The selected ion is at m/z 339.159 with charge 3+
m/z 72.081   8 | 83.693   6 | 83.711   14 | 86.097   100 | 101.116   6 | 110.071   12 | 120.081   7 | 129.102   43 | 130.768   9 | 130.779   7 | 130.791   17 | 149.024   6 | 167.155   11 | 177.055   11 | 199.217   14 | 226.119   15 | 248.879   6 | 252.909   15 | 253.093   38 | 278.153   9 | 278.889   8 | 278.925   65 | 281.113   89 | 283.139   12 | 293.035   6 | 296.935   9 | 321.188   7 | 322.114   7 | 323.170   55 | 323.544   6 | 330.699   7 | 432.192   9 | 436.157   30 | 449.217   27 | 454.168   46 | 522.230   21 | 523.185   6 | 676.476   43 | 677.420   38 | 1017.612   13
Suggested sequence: DHSNIGNKM, almost certain, 99%
PTMs: none | Theoretical neutral mass: 1014.4553 Da | Intensity explained: 34% | Bonds covered: 5 of 8 | Protein: RNA-binding protein 5 (RBM5, P52756) | Order not fixed by the main ion series: D1-H2, G6-N7, K8-M9
Annotated peaks: 86.097 -> imm L/I | 454.168 -> b4+ | 253.093 -> b2+ | 436.157 -> b4-H2O+ | 449.217 -> y4+ | 226.119 -> y6+++ | 110.071 -> imm H | 432.192 -> y4-NH3+ | 278.153 -> y2+ | 322.114 -> b3-H2O+

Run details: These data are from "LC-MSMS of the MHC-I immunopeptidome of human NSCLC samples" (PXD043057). organism=Homo sapiens. Recorded for this sample: material: lung tumor tissue; clinical group: non-small cell lung carcinoma; extract: MHC class I immunoprecipitation (W6/32), eluted peptides. Data were acquired on peptides that had not been treated with a protease. Tandem mass spectra were obtained on orbitrap.